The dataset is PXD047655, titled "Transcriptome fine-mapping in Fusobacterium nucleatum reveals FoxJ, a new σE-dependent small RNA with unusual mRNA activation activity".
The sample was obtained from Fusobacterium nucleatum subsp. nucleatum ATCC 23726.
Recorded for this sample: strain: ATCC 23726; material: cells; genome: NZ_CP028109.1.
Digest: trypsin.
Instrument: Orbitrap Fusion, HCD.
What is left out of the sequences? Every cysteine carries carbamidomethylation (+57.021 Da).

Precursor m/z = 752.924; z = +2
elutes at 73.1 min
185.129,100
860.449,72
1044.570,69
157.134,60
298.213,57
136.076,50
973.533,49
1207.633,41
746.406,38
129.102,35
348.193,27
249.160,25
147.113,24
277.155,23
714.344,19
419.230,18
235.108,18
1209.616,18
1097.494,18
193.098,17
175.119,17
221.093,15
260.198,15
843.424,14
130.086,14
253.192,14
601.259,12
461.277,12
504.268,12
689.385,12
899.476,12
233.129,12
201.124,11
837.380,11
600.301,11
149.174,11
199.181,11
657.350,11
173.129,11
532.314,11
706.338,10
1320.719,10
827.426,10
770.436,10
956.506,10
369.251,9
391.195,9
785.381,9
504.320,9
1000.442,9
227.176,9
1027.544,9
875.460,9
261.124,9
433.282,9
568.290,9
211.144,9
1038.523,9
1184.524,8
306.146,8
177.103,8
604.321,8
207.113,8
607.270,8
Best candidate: ALLYAINGGKDELK (about even); or ALLYAINGGKDEIK (about even)
The sequence fits with Ile and with Leu.
Explained peaks (first sequence): 129.10 -> y1-H2O | 130.09 -> y1-NH3 | 136.08 -> immonium Y | 147.11 -> y1 | 157.13 -> a2 | 185.13 -> b2 | 199.18 -> LL-CO internal | 207.11 -> YA-CO internal | 227.18 -> LL internal | 235.11 -> YA internal | 249.16 -> LY-CO internal | 260.20 -> y2 | 277.16 -> LY internal | 298.21 -> b3 | 348.19 -> LYA internal | 433.28 -> a4 | 461.28 -> b4 | 504.27 -> y4 | 504.32 -> a5 | 532.31 -> b5 | 604.32 -> y11^2+ | 689.39 -> y6 | 746.41 -> y7 | 843.42 -> y8-NH3 | 860.45 -> y8 | 956.51 -> y9-NH3 | 973.53 -> y9 | 1027.54 -> y10-NH3 | 1044.57 -> y10 | 1207.63 -> y11 | 1320.72 -> y12